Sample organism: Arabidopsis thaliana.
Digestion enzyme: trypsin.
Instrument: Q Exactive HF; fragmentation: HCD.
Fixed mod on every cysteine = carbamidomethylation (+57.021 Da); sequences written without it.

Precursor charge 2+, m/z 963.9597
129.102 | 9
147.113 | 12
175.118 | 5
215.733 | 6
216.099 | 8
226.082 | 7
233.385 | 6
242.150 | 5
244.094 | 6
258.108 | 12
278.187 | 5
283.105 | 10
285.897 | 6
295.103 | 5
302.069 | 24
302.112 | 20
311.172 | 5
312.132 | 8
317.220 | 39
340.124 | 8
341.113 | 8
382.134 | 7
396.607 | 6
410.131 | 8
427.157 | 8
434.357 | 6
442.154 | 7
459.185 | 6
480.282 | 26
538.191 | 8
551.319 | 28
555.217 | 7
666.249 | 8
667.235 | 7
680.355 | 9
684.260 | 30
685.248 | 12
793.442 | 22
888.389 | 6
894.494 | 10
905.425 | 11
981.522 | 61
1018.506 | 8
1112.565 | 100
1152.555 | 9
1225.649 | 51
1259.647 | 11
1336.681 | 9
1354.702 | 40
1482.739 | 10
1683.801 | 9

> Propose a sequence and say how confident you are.
ENGGSQEIMSTLEAYGIK (0.99)

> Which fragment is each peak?
1112.565: y10; 981.522: y9; 1225.649: y11; 1354.702: y12; 317.220: y3; 684.260: b7-H2O; 551.319: y5; 480.282: y4; 793.442: y7; 685.248: b7-NH3; 258.108: int QE; 147.113: y1; 1482.739: y13; 283.105: b3-H2O; 894.494: y8; 129.102: y1-H2O; 680.355: y6; 1683.801: y16; 1336.681: y12-H2O; 340.124: b4-H2O; 341.113: b4-NH3; 427.157: b5-H2O; 216.099: a2; 226.082: b2-H2O; 555.217: b6-H2O; 244.094: b2